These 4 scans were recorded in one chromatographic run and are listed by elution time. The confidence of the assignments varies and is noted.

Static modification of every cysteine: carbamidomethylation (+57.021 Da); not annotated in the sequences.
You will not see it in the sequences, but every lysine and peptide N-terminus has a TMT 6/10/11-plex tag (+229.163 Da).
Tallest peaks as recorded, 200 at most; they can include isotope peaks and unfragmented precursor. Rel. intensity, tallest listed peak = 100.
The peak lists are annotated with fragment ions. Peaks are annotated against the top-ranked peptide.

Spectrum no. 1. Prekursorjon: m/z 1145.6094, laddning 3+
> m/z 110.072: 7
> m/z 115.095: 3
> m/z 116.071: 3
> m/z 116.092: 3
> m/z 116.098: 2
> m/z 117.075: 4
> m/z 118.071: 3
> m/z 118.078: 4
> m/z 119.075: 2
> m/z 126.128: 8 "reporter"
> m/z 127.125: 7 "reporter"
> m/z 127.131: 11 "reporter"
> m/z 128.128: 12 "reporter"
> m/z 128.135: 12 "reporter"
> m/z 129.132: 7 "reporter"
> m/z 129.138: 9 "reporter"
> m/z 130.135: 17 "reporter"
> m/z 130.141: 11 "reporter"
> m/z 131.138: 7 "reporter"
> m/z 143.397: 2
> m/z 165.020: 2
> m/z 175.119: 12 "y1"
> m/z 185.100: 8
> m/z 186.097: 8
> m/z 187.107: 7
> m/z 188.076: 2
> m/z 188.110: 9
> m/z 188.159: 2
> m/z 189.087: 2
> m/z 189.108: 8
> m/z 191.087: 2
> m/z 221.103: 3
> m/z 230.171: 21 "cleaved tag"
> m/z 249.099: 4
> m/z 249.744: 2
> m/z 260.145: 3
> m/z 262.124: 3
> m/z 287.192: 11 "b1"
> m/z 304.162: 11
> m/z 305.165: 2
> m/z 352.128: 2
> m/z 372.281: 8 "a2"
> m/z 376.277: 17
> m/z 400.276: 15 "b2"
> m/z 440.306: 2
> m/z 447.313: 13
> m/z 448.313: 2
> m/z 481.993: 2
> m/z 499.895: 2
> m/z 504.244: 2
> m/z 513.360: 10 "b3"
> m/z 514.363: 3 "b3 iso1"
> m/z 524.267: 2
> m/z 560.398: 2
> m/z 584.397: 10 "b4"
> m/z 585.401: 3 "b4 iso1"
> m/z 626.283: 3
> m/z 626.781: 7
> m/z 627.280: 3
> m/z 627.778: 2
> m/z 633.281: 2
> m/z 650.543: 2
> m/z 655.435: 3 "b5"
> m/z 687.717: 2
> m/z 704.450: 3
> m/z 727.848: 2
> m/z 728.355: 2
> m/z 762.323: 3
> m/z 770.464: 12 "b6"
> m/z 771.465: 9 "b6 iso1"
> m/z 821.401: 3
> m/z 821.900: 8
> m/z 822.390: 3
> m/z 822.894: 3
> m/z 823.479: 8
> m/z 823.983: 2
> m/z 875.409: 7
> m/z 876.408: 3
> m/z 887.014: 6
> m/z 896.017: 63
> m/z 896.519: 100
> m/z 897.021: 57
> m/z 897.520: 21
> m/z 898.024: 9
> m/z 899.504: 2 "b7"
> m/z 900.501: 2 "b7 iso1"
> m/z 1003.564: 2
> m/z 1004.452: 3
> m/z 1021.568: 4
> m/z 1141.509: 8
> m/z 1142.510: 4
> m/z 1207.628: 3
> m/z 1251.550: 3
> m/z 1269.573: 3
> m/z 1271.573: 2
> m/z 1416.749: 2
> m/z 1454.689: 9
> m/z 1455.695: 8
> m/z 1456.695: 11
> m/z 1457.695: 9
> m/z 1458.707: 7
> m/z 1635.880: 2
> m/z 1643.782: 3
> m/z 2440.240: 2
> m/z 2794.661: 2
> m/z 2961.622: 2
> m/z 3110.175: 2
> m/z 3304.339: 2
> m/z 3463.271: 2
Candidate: GILAADESVGSMAKRLSQIGVENTEEN(+0.98)R picked at isotope +1
Estimated confidence: toss-up
Close rivals: GILAADESVGSMAKRLSQIGVEN(+0.98)TEENR picked at isotope +1 (long shot); GILAADESVGSMAKRLSQ(+0.98)IGVENTEENR picked at isotope +1 (long shot); GILAADESVGSMAKRLSQIGVENTEENR picked at isotope +2 (long shot)
Observed mass: 3433.806 Da (M+1 peak)

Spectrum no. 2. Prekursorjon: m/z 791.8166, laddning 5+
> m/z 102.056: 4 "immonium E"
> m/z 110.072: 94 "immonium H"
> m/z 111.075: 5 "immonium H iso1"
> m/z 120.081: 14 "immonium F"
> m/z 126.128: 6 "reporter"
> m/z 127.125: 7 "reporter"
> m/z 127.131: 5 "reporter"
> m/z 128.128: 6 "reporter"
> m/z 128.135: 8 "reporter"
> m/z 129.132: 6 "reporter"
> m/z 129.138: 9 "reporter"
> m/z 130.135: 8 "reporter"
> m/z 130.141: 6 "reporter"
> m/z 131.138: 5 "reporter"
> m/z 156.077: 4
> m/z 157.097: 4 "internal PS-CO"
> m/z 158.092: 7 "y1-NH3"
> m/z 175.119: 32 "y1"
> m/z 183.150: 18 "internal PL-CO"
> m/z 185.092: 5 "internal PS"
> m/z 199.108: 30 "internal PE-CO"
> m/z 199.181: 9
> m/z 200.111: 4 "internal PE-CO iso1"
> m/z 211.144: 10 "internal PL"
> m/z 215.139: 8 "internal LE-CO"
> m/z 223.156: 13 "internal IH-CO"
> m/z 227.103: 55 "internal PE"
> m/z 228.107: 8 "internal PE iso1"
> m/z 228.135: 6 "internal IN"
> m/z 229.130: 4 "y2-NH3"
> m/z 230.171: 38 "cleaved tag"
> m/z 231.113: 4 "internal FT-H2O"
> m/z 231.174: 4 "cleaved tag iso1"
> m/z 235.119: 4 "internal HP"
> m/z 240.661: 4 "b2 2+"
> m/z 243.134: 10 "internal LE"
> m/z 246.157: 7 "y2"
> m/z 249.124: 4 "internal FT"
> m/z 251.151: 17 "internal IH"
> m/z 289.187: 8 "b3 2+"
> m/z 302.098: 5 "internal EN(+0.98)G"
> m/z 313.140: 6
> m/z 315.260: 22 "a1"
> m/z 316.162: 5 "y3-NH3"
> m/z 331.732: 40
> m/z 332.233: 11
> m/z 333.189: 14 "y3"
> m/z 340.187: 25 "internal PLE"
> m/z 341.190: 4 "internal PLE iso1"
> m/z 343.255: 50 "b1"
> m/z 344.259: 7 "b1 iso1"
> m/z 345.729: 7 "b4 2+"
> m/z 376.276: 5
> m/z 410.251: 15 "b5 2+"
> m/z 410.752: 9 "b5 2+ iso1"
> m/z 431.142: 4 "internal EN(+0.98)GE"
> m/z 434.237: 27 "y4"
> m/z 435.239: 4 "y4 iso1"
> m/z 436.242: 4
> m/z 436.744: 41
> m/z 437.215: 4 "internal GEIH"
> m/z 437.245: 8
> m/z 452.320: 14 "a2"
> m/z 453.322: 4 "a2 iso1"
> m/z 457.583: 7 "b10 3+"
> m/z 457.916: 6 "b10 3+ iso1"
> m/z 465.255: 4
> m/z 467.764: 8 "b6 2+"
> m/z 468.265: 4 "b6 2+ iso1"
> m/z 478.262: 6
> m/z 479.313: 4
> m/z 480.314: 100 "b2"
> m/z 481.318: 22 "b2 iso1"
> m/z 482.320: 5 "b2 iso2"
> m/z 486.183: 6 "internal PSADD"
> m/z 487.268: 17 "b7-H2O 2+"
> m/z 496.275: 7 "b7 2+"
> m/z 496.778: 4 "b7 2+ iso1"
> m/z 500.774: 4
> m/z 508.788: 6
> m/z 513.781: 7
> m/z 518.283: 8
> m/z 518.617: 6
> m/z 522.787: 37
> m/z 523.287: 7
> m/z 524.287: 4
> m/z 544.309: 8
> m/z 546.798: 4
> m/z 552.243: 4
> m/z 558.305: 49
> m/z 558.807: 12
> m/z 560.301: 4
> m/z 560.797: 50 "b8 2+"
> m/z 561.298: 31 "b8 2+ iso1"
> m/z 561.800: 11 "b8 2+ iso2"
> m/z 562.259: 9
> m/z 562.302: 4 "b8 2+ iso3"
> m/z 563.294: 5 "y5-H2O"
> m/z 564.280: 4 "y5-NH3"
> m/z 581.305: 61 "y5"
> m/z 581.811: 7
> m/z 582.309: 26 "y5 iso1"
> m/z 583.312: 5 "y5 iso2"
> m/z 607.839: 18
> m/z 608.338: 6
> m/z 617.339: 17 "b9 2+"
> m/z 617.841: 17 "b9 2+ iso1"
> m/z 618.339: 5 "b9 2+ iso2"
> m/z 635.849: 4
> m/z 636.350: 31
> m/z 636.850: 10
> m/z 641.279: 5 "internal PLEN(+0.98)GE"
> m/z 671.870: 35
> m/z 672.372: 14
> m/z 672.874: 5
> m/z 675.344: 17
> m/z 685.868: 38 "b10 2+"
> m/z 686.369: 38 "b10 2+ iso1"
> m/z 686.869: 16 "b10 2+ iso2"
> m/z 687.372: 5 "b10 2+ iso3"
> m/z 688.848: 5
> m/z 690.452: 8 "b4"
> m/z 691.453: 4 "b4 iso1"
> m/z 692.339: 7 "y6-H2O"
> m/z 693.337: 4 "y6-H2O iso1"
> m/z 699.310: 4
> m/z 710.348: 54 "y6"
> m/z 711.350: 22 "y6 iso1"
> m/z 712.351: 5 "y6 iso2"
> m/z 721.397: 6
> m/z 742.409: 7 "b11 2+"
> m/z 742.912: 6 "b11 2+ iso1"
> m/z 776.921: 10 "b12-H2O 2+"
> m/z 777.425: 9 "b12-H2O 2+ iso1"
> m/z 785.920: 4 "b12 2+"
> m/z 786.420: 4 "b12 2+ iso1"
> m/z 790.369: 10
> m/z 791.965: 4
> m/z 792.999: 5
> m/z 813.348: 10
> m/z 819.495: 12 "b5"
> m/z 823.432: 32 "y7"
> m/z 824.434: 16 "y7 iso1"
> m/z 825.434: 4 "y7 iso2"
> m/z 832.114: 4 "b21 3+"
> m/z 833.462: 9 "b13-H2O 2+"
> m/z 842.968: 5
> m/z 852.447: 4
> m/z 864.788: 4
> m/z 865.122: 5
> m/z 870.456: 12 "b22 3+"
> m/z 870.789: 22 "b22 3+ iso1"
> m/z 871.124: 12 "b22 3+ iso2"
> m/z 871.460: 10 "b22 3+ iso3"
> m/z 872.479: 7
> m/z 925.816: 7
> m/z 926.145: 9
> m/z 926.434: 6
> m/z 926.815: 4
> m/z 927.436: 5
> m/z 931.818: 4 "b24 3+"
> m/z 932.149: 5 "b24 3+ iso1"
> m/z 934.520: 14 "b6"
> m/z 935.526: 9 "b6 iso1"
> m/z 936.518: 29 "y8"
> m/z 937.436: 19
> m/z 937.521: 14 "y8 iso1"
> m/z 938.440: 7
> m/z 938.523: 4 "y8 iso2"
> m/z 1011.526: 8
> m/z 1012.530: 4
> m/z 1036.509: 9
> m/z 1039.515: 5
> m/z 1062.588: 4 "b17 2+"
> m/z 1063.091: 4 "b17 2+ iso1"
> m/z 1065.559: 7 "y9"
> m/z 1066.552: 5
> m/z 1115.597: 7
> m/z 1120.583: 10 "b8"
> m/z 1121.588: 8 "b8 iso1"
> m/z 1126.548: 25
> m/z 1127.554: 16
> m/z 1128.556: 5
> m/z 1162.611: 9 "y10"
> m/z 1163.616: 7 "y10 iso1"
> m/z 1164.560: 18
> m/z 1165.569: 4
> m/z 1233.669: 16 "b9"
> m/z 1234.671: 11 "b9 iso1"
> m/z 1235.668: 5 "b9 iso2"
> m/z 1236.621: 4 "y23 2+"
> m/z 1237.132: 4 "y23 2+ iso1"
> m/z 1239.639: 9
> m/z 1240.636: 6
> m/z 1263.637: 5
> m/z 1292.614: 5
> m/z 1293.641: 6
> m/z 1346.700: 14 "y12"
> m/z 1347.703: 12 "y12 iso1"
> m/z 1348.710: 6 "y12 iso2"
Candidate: IHPLEN(+0.98)GEIHISLINGRPSADDPSPELLEFTSAR
Estimated confidence: near certain
Close rivals: none
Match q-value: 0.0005; Observed mass: 3954.047 Da

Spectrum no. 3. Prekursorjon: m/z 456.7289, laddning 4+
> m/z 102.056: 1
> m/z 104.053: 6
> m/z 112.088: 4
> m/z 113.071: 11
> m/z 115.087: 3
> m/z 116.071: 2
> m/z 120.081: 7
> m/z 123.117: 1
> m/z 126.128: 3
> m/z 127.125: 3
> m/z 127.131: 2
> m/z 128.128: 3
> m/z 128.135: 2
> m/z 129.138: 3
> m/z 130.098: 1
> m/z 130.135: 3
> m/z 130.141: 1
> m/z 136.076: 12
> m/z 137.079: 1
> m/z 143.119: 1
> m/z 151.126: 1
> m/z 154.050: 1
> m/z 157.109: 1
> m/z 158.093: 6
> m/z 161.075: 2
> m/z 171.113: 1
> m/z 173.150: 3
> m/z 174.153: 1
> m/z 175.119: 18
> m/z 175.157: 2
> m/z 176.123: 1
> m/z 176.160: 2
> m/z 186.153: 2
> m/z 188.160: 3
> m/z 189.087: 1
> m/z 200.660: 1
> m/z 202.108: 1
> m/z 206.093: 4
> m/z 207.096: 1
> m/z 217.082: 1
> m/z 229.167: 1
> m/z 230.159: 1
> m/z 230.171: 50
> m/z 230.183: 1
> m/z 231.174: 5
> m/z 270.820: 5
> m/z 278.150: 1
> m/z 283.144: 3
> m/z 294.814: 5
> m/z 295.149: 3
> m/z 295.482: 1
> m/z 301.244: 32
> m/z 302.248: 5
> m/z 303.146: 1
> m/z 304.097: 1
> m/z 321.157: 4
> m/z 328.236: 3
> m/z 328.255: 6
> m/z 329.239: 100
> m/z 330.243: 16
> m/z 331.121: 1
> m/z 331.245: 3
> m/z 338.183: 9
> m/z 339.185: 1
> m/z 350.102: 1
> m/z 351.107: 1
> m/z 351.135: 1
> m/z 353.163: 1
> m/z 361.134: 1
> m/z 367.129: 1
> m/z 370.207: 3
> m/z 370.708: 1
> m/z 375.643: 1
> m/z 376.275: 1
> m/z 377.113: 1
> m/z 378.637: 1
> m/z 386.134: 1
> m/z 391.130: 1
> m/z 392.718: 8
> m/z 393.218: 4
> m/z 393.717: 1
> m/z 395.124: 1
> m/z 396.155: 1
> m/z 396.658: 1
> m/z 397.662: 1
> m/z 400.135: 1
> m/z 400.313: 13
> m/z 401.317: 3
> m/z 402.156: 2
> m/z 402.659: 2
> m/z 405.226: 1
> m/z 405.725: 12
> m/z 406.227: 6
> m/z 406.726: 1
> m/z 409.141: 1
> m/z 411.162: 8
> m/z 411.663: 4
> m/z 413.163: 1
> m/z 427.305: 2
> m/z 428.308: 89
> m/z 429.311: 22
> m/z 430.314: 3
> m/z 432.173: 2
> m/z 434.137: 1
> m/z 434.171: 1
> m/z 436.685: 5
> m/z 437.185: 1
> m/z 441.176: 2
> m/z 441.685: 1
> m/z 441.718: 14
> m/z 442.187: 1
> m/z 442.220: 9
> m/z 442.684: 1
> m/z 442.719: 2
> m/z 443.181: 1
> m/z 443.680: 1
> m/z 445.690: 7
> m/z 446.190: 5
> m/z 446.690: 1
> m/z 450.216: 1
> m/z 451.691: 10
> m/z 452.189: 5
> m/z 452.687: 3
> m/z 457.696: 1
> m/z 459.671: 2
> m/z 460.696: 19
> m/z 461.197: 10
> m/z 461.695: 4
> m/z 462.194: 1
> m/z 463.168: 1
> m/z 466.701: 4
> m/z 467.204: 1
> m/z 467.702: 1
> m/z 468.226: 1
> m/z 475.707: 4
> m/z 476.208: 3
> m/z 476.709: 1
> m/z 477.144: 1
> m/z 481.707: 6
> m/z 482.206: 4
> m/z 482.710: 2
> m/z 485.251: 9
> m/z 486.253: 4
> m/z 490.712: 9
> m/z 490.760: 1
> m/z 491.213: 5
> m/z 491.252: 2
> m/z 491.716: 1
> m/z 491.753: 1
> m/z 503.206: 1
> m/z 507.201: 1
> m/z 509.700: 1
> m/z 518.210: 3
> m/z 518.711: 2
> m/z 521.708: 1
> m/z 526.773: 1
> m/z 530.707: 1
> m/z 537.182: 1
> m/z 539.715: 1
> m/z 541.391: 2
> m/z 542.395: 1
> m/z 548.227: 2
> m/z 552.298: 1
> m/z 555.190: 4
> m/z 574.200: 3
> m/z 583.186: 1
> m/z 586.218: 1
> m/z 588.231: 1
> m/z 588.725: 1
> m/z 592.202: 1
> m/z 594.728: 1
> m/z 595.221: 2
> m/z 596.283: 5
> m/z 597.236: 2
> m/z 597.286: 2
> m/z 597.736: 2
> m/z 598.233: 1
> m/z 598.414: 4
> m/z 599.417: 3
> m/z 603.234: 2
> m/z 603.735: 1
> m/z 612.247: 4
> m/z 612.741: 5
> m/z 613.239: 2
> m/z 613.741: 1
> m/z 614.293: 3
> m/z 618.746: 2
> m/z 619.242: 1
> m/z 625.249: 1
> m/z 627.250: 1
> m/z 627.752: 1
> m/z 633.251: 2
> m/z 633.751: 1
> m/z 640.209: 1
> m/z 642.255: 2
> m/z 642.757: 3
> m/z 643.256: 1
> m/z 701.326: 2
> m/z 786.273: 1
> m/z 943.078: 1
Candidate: no confident match
Observed mass: 1822.886 Da

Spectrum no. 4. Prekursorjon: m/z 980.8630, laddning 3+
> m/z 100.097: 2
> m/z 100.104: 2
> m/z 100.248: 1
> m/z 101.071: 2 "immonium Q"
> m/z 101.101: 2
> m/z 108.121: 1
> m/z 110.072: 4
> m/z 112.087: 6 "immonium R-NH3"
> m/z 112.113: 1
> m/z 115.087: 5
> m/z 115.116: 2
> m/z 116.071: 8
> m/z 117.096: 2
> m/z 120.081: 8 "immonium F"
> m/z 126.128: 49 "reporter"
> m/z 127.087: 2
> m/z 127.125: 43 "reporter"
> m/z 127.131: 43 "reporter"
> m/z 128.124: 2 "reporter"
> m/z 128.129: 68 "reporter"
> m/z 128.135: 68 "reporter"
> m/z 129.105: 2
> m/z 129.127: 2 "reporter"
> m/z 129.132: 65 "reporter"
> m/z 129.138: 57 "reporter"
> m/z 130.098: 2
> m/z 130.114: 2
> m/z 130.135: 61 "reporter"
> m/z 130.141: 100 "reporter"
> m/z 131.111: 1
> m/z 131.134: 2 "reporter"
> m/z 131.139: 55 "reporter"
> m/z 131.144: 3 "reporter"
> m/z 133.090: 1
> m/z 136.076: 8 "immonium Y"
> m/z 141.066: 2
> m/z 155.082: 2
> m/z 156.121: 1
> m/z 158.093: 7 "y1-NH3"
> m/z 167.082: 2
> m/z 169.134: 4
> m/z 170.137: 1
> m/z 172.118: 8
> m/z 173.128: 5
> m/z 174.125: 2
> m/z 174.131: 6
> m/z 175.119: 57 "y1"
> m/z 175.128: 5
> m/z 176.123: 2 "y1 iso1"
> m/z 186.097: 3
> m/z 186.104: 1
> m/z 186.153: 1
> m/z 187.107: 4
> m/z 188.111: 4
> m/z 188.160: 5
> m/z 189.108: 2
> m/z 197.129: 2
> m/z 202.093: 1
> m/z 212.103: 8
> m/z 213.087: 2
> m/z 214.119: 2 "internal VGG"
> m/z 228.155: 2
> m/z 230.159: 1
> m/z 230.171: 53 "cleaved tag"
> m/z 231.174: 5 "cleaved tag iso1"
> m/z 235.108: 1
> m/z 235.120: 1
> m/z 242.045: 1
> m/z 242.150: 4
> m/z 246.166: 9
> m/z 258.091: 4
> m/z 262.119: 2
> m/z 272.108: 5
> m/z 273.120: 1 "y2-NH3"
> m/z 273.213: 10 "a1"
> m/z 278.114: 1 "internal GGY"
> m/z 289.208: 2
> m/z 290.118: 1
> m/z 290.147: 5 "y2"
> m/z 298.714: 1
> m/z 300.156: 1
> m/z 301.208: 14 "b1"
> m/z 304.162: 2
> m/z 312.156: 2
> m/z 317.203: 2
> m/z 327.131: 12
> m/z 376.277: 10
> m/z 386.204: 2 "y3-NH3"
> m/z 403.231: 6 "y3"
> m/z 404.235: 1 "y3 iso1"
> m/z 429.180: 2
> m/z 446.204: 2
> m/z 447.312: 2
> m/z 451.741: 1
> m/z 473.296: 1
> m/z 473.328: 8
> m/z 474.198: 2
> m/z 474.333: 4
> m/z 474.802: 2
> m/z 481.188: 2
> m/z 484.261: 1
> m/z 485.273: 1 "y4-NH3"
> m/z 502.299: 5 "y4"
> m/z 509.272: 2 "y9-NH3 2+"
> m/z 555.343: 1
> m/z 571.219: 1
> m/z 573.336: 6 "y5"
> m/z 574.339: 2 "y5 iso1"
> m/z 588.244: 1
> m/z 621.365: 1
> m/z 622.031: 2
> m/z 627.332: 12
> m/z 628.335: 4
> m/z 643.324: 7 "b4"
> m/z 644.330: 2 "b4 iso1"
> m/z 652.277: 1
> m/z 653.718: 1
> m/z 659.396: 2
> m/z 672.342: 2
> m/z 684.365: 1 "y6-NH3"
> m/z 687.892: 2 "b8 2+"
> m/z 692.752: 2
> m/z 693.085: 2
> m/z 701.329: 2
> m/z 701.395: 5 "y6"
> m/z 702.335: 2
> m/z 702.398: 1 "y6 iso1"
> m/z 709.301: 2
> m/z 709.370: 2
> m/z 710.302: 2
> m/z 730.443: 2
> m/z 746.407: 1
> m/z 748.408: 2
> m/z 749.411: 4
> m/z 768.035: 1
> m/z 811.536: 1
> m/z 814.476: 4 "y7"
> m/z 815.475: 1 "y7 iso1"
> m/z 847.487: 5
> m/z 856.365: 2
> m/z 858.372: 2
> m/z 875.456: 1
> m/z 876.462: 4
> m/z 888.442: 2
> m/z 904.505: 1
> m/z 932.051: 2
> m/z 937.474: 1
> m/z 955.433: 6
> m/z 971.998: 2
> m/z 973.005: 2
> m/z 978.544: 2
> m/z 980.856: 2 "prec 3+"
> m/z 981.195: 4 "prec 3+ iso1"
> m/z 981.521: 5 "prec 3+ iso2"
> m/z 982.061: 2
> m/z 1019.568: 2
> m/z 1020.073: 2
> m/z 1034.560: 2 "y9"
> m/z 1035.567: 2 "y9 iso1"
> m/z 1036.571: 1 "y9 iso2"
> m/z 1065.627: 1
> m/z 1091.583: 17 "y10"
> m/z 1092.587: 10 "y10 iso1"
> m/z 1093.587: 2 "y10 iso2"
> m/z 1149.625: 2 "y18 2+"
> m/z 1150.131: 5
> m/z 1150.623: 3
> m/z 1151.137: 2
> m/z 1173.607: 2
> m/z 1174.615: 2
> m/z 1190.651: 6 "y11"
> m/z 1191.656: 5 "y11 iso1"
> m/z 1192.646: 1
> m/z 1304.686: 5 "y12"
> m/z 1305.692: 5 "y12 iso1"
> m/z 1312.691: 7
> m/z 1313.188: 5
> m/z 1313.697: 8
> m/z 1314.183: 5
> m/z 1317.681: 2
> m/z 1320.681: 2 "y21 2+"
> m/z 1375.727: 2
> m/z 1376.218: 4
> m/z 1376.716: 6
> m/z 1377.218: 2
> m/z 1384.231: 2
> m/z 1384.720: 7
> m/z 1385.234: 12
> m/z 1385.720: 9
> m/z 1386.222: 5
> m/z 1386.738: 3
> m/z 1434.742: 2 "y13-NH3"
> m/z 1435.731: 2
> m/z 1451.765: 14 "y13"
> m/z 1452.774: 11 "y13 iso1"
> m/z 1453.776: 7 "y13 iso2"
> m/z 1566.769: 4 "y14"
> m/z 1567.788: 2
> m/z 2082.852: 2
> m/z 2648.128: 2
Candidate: AP(+15.99)NDFNLKDFNVGGYIQAVLDR
Estimated confidence: likely
Close rivals: none
Observed mass: 2939.567 Da

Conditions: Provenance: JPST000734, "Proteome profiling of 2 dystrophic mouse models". The sample analysed here came from Mus musculus. Conditions of this sample: strain: C57BL/6 background; material: tibialis anterior muscle; health: mixed: healthy and Duchenne muscular dystrophy models; time: 80 weeks of age; multiplexed genotypes: wild type, mdx, mdx52 (3 mice each); fraction: IEF fraction 41. The digest was prepared with trypsin. Instrument and fragmentation method: Q Exactive, HCD.